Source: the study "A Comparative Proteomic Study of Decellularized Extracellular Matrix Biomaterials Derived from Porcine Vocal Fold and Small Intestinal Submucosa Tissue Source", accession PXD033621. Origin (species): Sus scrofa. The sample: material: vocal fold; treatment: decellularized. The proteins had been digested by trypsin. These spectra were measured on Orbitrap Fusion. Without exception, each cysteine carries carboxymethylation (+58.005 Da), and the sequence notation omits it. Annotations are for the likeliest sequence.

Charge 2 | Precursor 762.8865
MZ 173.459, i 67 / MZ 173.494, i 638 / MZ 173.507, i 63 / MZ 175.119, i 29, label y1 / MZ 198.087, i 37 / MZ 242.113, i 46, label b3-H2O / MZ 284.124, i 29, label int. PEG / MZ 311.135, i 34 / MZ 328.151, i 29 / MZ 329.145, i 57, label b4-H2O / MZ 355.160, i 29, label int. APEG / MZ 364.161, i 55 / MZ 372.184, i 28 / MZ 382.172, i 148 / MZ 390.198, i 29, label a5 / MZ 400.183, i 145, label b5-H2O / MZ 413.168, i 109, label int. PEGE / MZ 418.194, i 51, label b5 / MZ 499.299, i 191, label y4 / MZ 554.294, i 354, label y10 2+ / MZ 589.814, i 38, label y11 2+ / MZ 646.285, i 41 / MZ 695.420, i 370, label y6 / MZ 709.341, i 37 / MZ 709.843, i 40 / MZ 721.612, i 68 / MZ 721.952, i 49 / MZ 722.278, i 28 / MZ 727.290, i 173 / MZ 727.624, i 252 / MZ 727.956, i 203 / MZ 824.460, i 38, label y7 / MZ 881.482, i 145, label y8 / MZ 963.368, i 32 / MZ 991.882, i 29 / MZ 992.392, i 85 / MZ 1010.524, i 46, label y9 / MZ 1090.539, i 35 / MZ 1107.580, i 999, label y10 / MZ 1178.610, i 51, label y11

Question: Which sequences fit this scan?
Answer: ATSSAPEGEPVPQVR
Confidence in the match: 99%